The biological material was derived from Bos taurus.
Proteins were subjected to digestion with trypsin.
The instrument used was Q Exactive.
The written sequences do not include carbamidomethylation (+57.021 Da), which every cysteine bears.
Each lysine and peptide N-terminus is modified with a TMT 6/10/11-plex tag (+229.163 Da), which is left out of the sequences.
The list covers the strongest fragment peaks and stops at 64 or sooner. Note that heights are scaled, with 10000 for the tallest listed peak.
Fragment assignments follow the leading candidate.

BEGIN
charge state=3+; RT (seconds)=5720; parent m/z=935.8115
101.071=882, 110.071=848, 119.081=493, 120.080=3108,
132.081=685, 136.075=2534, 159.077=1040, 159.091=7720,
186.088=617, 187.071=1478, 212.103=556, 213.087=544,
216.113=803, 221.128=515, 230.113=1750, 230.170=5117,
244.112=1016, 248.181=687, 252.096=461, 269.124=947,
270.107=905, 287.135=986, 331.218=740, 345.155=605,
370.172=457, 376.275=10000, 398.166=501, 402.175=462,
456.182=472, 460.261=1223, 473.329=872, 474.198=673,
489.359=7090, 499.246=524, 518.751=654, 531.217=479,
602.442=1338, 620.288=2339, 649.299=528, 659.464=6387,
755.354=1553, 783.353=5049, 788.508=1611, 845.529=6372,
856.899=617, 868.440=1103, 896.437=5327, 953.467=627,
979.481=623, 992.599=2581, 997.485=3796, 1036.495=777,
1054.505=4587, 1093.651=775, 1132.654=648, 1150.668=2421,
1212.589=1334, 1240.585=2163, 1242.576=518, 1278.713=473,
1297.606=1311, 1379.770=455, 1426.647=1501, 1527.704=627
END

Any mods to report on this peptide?
No reportable modification.

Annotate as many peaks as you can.
y1: 376.275
y2: 489.359
y3: 602.442
y4: 659.464
y5: 788.508
y6: 845.529
y7: 992.599
y8: 1093.651
y9: 1150.668
y10: 1278.713
y11: 1379.770
b1: 331.218
b2: 460.261
b3: 620.288
b4: 783.353
b5: 896.437
b6: 997.485
b7: 1054.505
b8: 1240.585
b9: 1297.606
b10: 1426.647
b11: 1527.704
y9-H2O: 1132.654
b6-H2O: 979.481
b7-H2O: 1036.495
a4: 755.354
a5: 868.440
a8: 1212.589
internal TG: 159.077
internal QG: 186.088
internal GE: 187.071
internal TQ-H2O: 212.103
internal TQ: 230.113
internal TQG-H2O: 269.124
internal TQG: 287.135
internal TGW: 345.155
internal TGWG: 402.175
internal WGET: 474.198
Imm-Q: 101.071
Imm-F: 120.080
Imm-Y: 136.075
Imm-W: 159.091
intact tag: 230.170

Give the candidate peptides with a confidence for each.
TECYITGWGETQGTFGEGLLK, very high, 99%

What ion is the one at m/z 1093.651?
That peak, m/z 1093.651, is y8: the last 8 residues (TFGEGLLK), charge 1+.

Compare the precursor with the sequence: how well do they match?
The m/z should be 935.8105 in theory, so the error is +1.1 ppm.